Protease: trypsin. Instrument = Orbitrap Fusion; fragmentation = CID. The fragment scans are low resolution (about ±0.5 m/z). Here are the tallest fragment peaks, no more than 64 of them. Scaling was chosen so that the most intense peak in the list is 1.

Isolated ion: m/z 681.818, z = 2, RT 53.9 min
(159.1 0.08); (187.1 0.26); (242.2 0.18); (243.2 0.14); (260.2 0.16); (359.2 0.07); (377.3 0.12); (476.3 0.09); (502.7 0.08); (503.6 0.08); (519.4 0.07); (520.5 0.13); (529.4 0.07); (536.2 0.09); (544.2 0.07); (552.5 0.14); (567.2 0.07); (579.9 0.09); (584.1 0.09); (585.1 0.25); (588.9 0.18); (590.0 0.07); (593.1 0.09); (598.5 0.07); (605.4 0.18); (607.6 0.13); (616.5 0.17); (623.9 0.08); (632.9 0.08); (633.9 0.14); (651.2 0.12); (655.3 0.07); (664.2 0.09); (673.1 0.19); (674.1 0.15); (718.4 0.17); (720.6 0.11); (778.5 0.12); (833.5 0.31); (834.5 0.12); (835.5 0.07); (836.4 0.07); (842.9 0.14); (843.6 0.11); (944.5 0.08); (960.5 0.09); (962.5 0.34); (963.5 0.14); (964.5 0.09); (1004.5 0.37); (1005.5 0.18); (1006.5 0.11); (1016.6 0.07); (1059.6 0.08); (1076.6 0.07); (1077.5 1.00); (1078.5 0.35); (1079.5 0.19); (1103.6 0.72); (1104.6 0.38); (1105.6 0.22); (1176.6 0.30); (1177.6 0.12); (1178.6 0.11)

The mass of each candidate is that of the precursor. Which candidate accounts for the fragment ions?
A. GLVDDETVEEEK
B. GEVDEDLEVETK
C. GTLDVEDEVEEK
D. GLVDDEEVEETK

B.

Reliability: 0.99
Interpreted peaks: 377.3 [y3+] | 476.3 [y4+] | 605.4 [y5+] | 718.4 [y6+] | 833.5 [y7+] | 962.5 [y8+] | 1077.5 [y9+] | 1176.6 [y10+] | 588.9 [y10++] | 187.1 [b2+] | 359.2 [y3-H2O+] | 944.5 [y8-H2O+] | 1059.6 [y9-H2O+] | 159.1 [a2+] | 673.1 [precursor-H2O++] | 834.5 [y7+ 13C] | 963.5 [y8+ 13C] | 1078.5 [y9+ 13C] | 1177.6 [y10+ 13C]